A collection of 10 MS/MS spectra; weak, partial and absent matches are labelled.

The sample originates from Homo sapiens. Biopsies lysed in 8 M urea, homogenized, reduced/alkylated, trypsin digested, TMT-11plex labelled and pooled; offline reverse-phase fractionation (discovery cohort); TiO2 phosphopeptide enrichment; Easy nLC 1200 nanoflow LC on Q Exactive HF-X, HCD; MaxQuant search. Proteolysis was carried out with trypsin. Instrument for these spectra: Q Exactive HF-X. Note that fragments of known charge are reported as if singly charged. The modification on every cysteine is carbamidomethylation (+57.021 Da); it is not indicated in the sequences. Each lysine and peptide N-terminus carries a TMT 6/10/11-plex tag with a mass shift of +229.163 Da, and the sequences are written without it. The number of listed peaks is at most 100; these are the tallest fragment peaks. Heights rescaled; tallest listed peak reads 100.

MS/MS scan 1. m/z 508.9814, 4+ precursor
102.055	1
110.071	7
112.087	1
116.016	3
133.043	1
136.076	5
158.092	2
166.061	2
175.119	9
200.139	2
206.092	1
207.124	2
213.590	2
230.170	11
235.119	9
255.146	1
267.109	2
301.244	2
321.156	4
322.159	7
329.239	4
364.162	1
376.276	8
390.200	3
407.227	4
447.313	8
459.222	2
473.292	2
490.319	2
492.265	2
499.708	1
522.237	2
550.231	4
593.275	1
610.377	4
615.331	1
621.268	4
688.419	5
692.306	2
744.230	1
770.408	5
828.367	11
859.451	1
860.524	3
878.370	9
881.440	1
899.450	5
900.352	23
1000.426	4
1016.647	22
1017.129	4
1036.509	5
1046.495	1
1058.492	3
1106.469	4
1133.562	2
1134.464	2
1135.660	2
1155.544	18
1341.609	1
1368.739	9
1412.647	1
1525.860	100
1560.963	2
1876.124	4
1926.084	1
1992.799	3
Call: CCAAADPHECYAK plus a sodium ion in place of a proton (+21.982 Da), site not determined
Confidence in the match: fairly high, 90%
Taxon: Homo sapiens
Peak annotations: 376.276 (y1), 447.313 (y2), 610.377 (y3), 770.408 (y4), 899.450 (y5), 1036.509 (y6), 1133.562 (y7), 1341.609 (y9), 1412.647 (y10), 390.200 (b1), 550.231 (b2), 621.268 (b3), 692.306 (b4), 900.352 (b6), 1134.464 (b8), 881.440 (y5-18), 522.237 (a2), 593.275 (a3), 1106.469 (a8), 364.162 (internal PHE), 102.055 (immonium E), 110.071 (immonium H), 133.043 (immonium C(cam)), 136.076 (immonium Y), 230.170 (tag ion)

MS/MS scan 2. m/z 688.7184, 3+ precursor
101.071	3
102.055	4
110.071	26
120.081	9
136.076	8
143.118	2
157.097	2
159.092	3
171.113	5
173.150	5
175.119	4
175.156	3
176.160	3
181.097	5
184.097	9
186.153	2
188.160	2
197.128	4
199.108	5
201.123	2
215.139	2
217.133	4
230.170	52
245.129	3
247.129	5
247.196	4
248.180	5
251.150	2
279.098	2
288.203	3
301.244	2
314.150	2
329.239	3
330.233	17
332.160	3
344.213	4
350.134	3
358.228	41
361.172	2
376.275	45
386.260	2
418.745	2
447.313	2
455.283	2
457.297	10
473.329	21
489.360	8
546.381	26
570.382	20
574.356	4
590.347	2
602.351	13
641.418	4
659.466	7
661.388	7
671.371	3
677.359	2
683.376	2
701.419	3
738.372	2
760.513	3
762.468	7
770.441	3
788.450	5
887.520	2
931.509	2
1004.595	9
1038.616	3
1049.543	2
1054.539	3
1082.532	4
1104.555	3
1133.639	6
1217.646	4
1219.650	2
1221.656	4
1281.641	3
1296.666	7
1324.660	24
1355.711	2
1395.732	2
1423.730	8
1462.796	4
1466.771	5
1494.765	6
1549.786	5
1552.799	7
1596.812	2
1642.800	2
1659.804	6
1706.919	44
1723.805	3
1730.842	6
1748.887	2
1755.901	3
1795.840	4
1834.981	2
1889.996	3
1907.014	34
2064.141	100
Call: QPFSIEEIEVAPPK with a sodium ion in place of a proton (+21.982 Da); the site is not settled
Confidence in the match: fairly high, 90%
Taxon: Homo sapiens
Peak annotations: 376.275 (y1), 473.329 (y2), 570.382 (y3), 641.418 (y4), 1004.595 (y7), 1133.639 (y8), 1462.796 (y11), 1706.919 (y13), 358.228 (b1), 455.283 (b2), 602.351 (b3), 931.509 (b6), 1324.660 (b9), 1423.730 (b10), 1494.765 (b11), 671.371 (b4-18), 330.233 (a1), 574.356 (a3), 1296.666 (a9), 1395.732 (a10), 1466.771 (a11), 2064.141 (prec), 314.150 (internal PFS-18), 332.160 (internal PFS), 101.071 (immonium Q), 102.055 (immonium E), 120.081 (immonium F), 230.170 (tag ion)

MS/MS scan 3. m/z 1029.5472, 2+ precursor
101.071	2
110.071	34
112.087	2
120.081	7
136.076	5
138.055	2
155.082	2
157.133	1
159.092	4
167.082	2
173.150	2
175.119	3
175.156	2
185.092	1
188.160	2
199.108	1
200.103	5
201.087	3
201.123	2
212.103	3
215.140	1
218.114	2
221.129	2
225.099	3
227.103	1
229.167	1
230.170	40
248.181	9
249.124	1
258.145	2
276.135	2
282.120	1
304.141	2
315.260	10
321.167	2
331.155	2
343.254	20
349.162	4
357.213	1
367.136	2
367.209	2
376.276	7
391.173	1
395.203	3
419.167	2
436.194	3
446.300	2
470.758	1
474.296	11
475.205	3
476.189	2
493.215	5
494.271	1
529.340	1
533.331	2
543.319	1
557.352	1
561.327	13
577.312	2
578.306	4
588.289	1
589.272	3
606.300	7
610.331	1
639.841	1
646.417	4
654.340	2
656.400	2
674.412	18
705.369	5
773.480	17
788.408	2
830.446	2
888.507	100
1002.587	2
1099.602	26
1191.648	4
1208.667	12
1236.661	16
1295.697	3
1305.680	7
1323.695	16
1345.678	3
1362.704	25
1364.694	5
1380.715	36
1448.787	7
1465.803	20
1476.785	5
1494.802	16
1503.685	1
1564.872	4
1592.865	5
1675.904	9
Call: IMSLVDPNHSGLVTFQA
Confidence in the match: high, 99%
Mods: only the fixed ones | Elemental formula: C89[13C]4H149N22[15N]O27S | Calculated mass: 2057.0819 Da | Bond coverage: 12 of 16 | Taxon: Homo sapiens
Peak annotations: 218.114 (y2), 343.254 (b1), 474.296 (b2), 561.327 (b3), 674.412 (b4), 773.480 (b5), 888.507 (b6), 1099.602 (b8), 1236.661 (b9), 1323.695 (b10), 1380.715 (b11), 1592.865 (b13), 200.103 (y2-18), 201.087 (y2-17), 543.319 (b3-18), 656.400 (b4-18), 1305.680 (b10-18), 1362.704 (b11-18), 1476.785 (b12-17), 1675.904 (b14-18), 315.260 (a1), 446.300 (a2), 533.331 (a3), 646.417 (a4), 1208.667 (a9), 1295.697 (a10), 1564.872 (a13), 201.123 (internal SL), 212.103 (internal PN), 221.129 (internal TF-28), 225.099 (internal HS), 249.124 (internal TF), 258.145 (internal SGL), 276.135 (internal FQ), 282.120 (internal HSG), 349.162 (internal PNH), 357.213 (internal SGLV), 395.203 (internal HSGL), 436.194 (internal PNHS), 493.215 (internal PNHSG), 606.300 (internal PNHSGL), 101.071 (immonium Q), 110.071 (immonium H), 120.081 (immonium F), 230.170 (tag ion)

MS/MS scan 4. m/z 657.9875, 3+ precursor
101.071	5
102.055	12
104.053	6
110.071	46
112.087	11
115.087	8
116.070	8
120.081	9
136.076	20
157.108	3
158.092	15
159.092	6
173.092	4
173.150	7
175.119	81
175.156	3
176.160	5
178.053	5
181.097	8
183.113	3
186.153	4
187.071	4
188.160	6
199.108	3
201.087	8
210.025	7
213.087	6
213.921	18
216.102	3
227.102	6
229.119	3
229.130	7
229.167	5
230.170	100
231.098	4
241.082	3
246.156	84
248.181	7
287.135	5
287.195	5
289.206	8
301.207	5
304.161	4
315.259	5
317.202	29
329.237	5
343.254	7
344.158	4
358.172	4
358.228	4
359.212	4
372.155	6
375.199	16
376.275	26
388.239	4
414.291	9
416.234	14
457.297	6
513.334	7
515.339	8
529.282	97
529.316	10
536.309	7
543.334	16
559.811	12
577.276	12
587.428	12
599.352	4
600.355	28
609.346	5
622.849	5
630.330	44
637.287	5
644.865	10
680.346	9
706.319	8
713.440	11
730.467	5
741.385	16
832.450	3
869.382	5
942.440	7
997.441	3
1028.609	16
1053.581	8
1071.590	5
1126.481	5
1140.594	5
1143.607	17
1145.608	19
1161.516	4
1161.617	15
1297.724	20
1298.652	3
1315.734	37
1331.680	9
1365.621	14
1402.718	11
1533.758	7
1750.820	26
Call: LAEM(+15.99)REQYEAMAER
Confidence in the match: high, 99%
Mods: oxidation on M4 | Elemental formula: C79[13C]4H135N22[15N]O28S2 | Calculated mass: 1970.9393 Da | Bond coverage: 11 of 13 | Taxon: Homo sapiens
Peak annotations: 175.119 (y1), 304.161 (y2), 375.199 (y3), 577.276 (y5), 706.319 (y6), 869.382 (y7), 997.441 (y8), 1126.481 (y9), 343.254 (b1), 414.291 (b2), 543.334 (b3), 157.108 (y1-18), 158.092 (y1-17), 287.135 (y2-17), 358.172 (y3-17), 1365.621 (y11-64), 1331.680 (b9-64), 1402.718 (b10-64), 1533.758 (b11-64), 315.259 (a1), 515.339 (a3), 101.071 (immonium Q), 102.055 (immonium E), 104.053 (immonium M), 112.087 (immonium R-17), 136.076 (immonium Y), 230.170 (tag ion)

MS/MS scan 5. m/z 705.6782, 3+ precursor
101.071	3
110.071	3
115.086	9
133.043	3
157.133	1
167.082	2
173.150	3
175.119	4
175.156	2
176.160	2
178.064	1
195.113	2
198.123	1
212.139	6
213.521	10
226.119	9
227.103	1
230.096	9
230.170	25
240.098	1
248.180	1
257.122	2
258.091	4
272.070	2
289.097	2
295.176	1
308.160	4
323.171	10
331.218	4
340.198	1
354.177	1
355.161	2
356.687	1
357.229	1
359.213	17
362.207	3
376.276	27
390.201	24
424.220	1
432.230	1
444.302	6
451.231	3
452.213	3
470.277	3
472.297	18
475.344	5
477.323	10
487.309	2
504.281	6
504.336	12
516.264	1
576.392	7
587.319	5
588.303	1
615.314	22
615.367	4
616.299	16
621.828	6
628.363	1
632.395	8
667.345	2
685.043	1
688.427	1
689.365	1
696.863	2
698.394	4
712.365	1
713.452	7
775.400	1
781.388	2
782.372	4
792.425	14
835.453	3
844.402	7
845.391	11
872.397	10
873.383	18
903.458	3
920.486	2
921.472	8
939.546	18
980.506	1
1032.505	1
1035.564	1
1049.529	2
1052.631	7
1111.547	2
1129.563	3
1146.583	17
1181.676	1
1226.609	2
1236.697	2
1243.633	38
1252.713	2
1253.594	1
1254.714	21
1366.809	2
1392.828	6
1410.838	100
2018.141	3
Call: CPQPCPPQQ(+0.98)CQQK
Confidence in the match: medium, 75%
Other contenders: CPQPCPPQ(+0.98)QCQQK [very low, 20%]
The site of the modification is ambiguous.
Peak annotations under the best match: 376.276 (y1), 504.336 (y2), 632.395 (y3), 792.425 (y4), 921.472 (y5), 1049.529 (y6), 1146.583 (y7), 1243.633 (y8), 390.201 (b1), 615.314 (b3), 712.365 (b4), 872.397 (b5), 487.309 (y2-17), 615.367 (y3-17), 775.400 (y4-17), 1032.505 (y6-17), 1129.563 (y7-17), 1226.609 (y8-17), 362.207 (a1), 587.319 (a3), 844.402 (a5), 323.171 (internal PQP), 355.161 (internal PQQ(+0.98)), 452.213 (internal PPQQ(+0.98)), 101.071 (immonium Q), 133.043 (immonium C(cam)), 230.170 (tag ion)

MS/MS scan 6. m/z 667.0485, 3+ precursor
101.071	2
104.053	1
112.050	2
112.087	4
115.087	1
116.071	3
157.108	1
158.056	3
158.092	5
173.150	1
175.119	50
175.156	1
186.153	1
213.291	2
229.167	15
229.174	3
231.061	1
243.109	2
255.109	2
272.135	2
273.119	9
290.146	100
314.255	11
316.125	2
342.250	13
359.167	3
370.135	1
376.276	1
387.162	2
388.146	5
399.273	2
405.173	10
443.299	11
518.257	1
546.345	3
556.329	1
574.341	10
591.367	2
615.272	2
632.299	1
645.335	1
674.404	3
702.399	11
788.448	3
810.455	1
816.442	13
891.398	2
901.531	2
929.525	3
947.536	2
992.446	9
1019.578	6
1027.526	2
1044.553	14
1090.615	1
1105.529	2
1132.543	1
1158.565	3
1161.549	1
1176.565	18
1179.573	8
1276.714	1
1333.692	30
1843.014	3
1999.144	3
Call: STKEDAVSFAEK
Confidence in the match: medium, 75%
Peak annotations: 376.276 (y1), 810.455 (y5), 1019.578 (b5), 1090.615 (b6), 1276.714 (b8), 1999.144 (prec)

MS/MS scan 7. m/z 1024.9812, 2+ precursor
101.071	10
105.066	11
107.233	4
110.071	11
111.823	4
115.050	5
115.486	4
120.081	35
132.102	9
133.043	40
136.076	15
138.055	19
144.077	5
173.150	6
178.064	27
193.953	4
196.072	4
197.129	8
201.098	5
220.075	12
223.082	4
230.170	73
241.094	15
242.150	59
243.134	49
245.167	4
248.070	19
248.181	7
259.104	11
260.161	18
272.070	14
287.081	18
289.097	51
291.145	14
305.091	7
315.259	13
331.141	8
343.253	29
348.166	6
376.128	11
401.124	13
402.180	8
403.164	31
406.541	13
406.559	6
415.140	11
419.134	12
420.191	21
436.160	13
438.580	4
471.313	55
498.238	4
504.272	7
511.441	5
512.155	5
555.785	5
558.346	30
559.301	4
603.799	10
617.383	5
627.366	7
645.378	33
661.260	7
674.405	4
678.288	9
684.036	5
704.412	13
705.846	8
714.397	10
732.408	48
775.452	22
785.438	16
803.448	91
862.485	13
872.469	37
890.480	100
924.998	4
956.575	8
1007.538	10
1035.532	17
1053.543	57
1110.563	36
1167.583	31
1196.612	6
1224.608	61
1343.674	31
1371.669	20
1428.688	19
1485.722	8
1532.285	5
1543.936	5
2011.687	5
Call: LQSSSASYGGGFGGGSCQL
Confidence in the match: high, 99%
Mods: only the fixed ones | Elemental formula: C83[13C]4H134N23[15N]O31S | Calculated mass: 2047.9472 Da | Bond coverage: 17 of 18 | Taxon: Homo sapiens
Peak annotations: 132.102 (y1), 260.161 (y2), 420.191 (y3), 678.288 (y7), 343.253 (b1), 471.313 (b2), 558.346 (b3), 645.378 (b4), 732.408 (b5), 803.448 (b6), 890.480 (b7), 1053.543 (b8), 1110.563 (b9), 1167.583 (b10), 1224.608 (b11), 1371.669 (b12), 1428.688 (b13), 1485.722 (b14), 242.150 (y2-18), 243.134 (y2-17), 402.180 (y3-18), 403.164 (y3-17), 661.260 (y7-17), 627.366 (b4-18), 714.397 (b5-18), 785.438 (b6-18), 872.469 (b7-18), 1035.532 (b8-18), 315.259 (a1), 617.383 (a4), 704.412 (a5), 775.452 (a6), 862.485 (a7), 1196.612 (a11), 1343.674 (a12), 115.050 (internal GG), 220.075 (internal SC-28), 248.070 (internal SC), 259.104 (internal GGGS), 287.081 (internal GSC-18), 289.097 (internal CQ), 305.091 (internal GSC), 376.128 (internal SCQ), 101.071 (immonium Q), 120.081 (immonium F), 133.043 (immonium C(cam)), 136.076 (immonium Y), 230.170 (tag ion)

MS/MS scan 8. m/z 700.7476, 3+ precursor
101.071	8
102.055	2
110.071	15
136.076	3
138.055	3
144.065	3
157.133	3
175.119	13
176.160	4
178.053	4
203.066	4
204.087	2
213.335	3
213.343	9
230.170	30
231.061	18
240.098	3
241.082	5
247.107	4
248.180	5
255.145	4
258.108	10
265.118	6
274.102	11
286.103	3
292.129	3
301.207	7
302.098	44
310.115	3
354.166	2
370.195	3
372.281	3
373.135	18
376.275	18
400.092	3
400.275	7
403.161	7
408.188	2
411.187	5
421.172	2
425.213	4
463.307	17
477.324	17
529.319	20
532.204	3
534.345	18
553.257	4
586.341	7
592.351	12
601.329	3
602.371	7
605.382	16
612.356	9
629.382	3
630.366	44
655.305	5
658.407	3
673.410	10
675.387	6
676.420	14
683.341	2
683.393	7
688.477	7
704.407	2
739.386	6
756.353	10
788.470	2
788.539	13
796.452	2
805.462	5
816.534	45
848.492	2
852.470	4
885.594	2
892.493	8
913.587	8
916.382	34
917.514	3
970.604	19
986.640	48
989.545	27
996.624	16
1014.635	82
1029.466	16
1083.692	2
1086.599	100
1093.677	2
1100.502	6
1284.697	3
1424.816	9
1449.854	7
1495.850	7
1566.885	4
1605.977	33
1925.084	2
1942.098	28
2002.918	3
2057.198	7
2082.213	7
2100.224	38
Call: TKQPTPPSEAAASK
Confidence in the match: high, 99%
Mods: only the fixed ones | Elemental formula: C84[13C]12H161N20[15N]3O28 | Calculated mass: 2099.2195 Da | Bond coverage: 12 of 13 | Taxon: Homo sapiens
Peak annotations: 376.275 (y1), 463.307 (y2), 534.345 (y3), 605.382 (y4), 676.420 (y5), 805.462 (y6), 892.493 (y7), 989.545 (y8), 1086.599 (y9), 1284.697 (y11), 688.477 (b2), 816.534 (b3), 913.587 (b4), 1014.635 (b5), 1424.816 (b9), 1495.850 (b10), 1566.885 (b11), 658.407 (y5-18), 996.624 (b5-18), 1093.677 (b6-18), 788.539 (a3), 885.594 (a4), 986.640 (a5), 2100.224 (prec), 411.187 (internal PPSE), 553.257 (internal PPSEAA), 101.071 (immonium Q), 102.055 (immonium E), 230.170 (tag ion)

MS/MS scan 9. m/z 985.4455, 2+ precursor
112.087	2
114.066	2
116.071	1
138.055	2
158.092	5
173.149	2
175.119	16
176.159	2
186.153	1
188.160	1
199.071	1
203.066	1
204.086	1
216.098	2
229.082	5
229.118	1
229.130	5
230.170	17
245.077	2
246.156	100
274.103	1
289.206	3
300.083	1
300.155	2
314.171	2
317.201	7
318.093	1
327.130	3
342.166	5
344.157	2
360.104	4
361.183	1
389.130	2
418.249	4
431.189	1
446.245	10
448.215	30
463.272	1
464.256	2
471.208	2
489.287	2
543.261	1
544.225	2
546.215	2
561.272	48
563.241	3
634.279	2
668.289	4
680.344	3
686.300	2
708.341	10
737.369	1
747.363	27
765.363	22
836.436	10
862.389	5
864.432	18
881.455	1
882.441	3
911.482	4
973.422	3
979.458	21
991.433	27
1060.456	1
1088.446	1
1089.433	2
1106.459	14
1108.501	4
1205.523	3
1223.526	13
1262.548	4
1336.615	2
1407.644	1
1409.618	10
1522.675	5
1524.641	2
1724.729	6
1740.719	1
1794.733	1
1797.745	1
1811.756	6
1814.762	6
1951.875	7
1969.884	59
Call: SEDFGVN(+0.98)EDLADSDAR
Confidence in the match: high, 99%
Mods: deamidation on N7 | Elemental formula: C78[13C]4H125N20[15N]O35 | Calculated mass: 1968.8751 Da | Bond coverage: 15 of 15 | Taxon: Homo sapiens
Peak annotations: 175.119 (y1), 246.156 (y2), 361.183 (y3), 448.215 (y4), 563.241 (y5), 634.279 (y6), 747.363 (y7), 862.389 (y8), 991.433 (y9), 1106.459 (y10), 1205.523 (y11), 1262.548 (y12), 1409.618 (y13), 1524.641 (y14), 317.201 (b1), 446.245 (b2), 561.272 (b3), 708.341 (b4), 765.363 (b5), 864.432 (b6), 979.458 (b7), 1108.501 (b8), 1223.526 (b9), 1336.615 (b10), 1407.644 (b11), 1522.675 (b12), 1724.729 (b14), 158.092 (y1-17), 229.130 (y2-17), 344.157 (y3-17), 431.189 (y4-17), 546.215 (y5-17), 973.422 (y9-18), 1088.446 (y10-18), 1089.433 (y10-17), 543.261 (b3-18), 289.206 (a1), 418.249 (a2), 680.344 (a4), 737.369 (a5), 836.436 (a6), 1969.884 (prec), 203.066 (internal DS), 229.118 (internal DL), 245.077 (internal ED), 274.103 (internal ADS), 300.083 (internal DSD-18), 300.155 (internal DLA), 318.093 (internal DSD), 360.104 (internal N(+0.98)ED), 389.130 (internal ADSD), 112.087 (immonium R-17), 230.170 (tag ion)

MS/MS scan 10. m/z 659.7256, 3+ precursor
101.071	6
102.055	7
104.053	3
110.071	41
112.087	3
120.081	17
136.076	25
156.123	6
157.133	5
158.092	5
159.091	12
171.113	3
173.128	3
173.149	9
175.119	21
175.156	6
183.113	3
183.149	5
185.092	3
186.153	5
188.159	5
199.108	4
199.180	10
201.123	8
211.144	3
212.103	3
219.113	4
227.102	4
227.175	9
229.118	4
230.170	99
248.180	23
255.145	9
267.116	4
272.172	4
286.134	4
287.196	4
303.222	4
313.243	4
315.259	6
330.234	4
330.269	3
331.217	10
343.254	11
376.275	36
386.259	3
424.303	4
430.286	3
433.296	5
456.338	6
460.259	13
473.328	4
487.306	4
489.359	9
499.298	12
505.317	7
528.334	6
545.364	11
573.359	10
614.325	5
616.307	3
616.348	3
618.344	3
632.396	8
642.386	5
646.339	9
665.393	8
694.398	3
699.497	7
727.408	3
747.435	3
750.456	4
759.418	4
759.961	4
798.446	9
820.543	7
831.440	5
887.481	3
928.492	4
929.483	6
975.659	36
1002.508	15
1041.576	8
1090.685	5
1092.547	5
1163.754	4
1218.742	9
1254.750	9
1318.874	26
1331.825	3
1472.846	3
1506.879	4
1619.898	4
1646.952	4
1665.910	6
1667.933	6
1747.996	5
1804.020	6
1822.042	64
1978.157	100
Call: TEWLQDLKEK
Confidence in the match: high, 99%
Mods: only the fixed ones | Elemental formula: C82[13C]12H152N17[15N]3O25 | Calculated mass: 1976.1551 Da | Bond coverage: 8 of 9 | Taxon: Homo sapiens
Peak annotations: 376.275 (y1), 505.317 (y2), 975.659 (y4), 1090.685 (y5), 1218.742 (y6), 1331.825 (y7), 1646.952 (y9), 331.217 (b1), 460.259 (b2), 646.339 (b3), 759.418 (b4), 887.481 (b5), 1002.508 (b6), 1472.846 (b8), 487.306 (y2-18), 750.456 (y8-18^2), 303.222 (a1), 618.344 (a3), 101.071 (immonium Q), 102.055 (immonium E), 159.091 (immonium W), 230.170 (tag ion)